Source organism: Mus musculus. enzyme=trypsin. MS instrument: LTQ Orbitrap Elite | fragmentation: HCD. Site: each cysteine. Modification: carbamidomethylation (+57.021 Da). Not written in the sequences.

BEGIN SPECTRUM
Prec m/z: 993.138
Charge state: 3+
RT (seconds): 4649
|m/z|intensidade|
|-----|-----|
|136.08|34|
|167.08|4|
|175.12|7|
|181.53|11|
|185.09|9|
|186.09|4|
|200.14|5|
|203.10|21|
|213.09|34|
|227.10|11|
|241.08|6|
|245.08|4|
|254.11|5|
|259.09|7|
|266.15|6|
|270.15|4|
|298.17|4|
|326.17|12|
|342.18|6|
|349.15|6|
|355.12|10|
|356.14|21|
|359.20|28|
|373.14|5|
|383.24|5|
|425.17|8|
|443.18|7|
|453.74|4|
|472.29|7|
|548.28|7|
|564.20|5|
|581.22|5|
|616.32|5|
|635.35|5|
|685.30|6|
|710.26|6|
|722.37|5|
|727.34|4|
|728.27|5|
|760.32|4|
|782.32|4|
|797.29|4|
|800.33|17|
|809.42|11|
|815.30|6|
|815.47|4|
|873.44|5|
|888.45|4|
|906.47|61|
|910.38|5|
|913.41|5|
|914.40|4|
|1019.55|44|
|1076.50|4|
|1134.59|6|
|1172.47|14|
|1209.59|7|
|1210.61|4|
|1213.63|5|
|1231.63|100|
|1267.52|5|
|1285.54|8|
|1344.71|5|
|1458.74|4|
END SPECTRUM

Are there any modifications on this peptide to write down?
No, there is none to report.

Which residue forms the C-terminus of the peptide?
Arginine [R].

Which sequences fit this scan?
* EENPEESIEDIYANIPDLPSSYIPSR	secure, 99%

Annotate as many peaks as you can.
{"imm(Y)": 136.08, "internal PS-H2O": 167.08, "y1": 175.12, "internal PS": 185.09, "internal AN": 186.09, "internal PD": 213.09, "internal PE": 227.10, "b2-H2O": 241.08, "internal ED": 245.08, "b2": 259.09, "internal LPS": 298.17, "internal IPD": 326.17, "y3-NH3": 342.18, "b3-H2O": 355.12, "internal PEE": 356.14, "y3": 359.20, "b3": 373.14, "internal PEES": 443.18, "y8 2+": 453.74, "y4": 472.29, "b5-H2O": 581.22, "y11 2+": 616.32, "y5": 635.35, "b6-H2O": 710.26, "y6": 722.37, "b6": 728.27, "b7-H2O": 797.29, "y7": 809.42, "b7": 815.30, "y8-H2O": 888.45, "y8": 906.47, "b8-H2O": 910.38, "y9": 1019.55, "y10": 1134.59, "b10": 1172.47, "y11-H2O": 1213.63, "y11": 1231.63, "b11-H2O": 1267.52, "b11": 1285.54, "y12": 1344.71, "y13": 1458.74}

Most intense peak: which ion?
The peak at m/z 1231.63 belongs to y11, i.e. the last 11 residues (PDLPSSYIPSR), charge 1+.

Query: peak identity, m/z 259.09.
The ion at m/z 259.09 is b2, corresponding to the first 2 residues (EE), charge 1+.

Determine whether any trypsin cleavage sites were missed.
Zero.

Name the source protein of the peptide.
Palmdelphin (Palmd, Q9JHU2), residues 129 to 154.